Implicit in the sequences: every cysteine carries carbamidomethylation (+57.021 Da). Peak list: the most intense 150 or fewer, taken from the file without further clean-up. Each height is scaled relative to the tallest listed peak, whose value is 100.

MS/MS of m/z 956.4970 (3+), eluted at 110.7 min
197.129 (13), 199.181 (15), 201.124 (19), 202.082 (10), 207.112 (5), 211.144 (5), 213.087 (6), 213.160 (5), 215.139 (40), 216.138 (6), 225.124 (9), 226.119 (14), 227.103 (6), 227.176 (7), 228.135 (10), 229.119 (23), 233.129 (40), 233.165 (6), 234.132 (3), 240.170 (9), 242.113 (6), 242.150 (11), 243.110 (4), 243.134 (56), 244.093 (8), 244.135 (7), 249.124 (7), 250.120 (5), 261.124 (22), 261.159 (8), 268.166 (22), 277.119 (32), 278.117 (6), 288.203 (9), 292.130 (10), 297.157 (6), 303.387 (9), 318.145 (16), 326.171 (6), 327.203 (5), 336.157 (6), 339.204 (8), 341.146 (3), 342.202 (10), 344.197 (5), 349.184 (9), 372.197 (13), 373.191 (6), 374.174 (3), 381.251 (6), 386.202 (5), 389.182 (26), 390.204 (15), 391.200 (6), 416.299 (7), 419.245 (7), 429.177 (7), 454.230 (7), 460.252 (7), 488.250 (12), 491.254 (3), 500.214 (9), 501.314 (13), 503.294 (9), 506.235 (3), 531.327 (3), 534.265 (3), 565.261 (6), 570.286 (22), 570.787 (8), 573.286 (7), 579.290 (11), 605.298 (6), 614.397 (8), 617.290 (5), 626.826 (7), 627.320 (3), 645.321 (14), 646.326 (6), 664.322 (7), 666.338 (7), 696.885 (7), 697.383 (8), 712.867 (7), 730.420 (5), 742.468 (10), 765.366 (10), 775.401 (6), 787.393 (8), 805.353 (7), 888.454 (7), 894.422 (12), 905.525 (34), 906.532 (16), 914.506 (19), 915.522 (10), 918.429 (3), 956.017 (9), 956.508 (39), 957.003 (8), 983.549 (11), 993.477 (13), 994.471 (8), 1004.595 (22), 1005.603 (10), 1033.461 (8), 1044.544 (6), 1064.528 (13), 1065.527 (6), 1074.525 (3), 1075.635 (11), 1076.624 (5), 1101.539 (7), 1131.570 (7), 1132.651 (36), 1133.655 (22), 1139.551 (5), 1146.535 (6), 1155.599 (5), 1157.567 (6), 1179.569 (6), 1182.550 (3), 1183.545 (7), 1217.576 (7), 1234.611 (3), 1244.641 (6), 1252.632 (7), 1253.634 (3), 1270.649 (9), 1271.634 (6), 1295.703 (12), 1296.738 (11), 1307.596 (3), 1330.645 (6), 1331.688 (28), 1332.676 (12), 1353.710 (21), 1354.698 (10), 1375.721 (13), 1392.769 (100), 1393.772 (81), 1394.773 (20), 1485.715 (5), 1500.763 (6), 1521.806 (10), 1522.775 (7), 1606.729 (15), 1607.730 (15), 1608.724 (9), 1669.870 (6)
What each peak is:
ion	m/z
y2 +NK	261.159
y6	645.321
y7 +C	805.353
y8 +L	918.429
y9 +D	1033.461
y10 +L	1146.535
y11 +A	1217.576
y12 +L	1330.645
y14 +GI	1500.763
b5	506.235
b6 +V	605.298
b8 +GL	775.401
b12	1157.567
b12^2	579.290
b13 +I	1270.649
b15^2 +PG	712.867
y3-18	344.197
y10-17^2	565.261
b10-18^2	491.254
b12-18	1139.551
b12-18^2	570.286
b13-18	1252.632
b13-18^2	626.826
b25-18^2	1244.641
b12-18^2 M+1	570.787
y6 M+1	646.326
b13-18 M+1	1253.634
Candidate: (pyro)-QVASHVGLHSASIPGILALDLCPADTNK
Est. probability: 0.90
Modifications: cyclisation to pyroglutamate on the N-terminus
Elemental formula: C125H203N35O40S
Calculated mass: 2866.4647 Da
Precursor mass error: +1.5 ppm
Intensity explained: 11%
Bond coverage: 15 of 27
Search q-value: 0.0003
From protein: Pre-mRNA-processing factor 19 (PRPF19, A0ABI8AMM7)
Location: 209-236
Precursor neutral mass: 2866.469 Da
Probable second peptide in the scan: ELFEPYGAVYQINVLR [z=2] - b2 243.134, y2 288.203, b3 390.204, y4 501.314, y5 614.397, y7 905.525, y10 1132.651, y11 1295.703, y12 1392.769, y13 1521.806

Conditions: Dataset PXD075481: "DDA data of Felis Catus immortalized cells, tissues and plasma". Material from Felis catus was analysed. The proteins were cleaved with trypsin. Recorded with HCD fragmentation (instrument: Q Exactive HF).